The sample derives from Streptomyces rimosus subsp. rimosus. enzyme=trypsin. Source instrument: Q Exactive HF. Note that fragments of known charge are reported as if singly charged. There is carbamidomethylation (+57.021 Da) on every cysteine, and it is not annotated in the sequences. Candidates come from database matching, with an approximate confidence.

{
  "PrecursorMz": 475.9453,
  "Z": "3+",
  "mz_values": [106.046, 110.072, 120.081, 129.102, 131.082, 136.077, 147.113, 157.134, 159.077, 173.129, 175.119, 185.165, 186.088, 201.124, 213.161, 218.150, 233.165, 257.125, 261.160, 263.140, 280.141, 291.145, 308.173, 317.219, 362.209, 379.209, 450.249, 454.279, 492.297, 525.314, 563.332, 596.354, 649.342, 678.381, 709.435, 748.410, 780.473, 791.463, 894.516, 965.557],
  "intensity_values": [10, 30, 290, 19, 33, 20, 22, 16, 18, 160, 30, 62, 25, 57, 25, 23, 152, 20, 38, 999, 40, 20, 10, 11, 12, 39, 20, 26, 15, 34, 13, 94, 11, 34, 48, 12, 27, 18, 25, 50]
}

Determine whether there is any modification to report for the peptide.
No.

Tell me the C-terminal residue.
K (lysine).

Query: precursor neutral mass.
That works out to 1424.814 Da: (m/z − 1.00728) × 3.

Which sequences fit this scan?
1. FLTVANALAAHVAK	99%

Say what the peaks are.
ion	m/z
y1 +K	147.113
y2 +A	218.150
y3 +V	317.219
y4 +H	454.279
y5 +A	525.314
y6 +A	596.354
y7 +L	709.435
y8 +A	780.473
y9 +N	894.516
y10 +A	965.557
b2 +FL	261.160
b3 +T	362.209
y1-H2O	129.102
y2-NH3	201.124
a2	233.165
internal-ANA	257.125
internal-AAH	280.141
internal-AHV	308.173
internal-AAHV	379.209
imm(H)	110.072
imm(F)	120.081